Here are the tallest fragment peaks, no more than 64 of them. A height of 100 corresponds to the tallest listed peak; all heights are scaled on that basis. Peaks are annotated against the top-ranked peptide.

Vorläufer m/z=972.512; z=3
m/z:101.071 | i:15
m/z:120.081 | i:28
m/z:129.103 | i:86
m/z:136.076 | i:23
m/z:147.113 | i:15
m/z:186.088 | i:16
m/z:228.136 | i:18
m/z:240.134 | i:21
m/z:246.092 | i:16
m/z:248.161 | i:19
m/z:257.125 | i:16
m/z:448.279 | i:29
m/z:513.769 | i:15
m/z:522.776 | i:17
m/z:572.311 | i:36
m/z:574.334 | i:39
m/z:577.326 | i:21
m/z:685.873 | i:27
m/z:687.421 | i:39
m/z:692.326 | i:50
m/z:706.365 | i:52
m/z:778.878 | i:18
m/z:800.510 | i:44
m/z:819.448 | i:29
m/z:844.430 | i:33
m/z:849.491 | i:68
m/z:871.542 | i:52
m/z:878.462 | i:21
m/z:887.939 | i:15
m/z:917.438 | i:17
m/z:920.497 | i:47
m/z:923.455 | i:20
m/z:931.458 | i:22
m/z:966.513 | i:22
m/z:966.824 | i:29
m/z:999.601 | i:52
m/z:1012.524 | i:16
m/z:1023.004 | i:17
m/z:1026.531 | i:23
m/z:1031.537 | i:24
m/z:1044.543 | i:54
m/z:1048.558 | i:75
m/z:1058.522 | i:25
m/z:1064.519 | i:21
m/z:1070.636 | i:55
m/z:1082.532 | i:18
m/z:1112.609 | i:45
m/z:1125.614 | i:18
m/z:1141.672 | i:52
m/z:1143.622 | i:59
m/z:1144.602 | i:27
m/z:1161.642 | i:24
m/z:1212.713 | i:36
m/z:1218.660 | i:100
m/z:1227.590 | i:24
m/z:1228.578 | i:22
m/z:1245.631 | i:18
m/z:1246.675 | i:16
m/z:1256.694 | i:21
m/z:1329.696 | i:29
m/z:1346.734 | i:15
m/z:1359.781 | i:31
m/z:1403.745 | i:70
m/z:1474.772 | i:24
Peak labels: -
Suggested sequence: unknown

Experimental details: The study's record names Nitratidesulfovibrio vulgaris str. Hildenborough and Methanococcus maripaludis S2. Conditions of this sample: material: whole cells; medium: CCMA medium, anaerobic, 37 °C; time: stationary phase. For digestion, trypsin was used. Fragmentation: HCD; instrument: Orbitrap Exploris 480.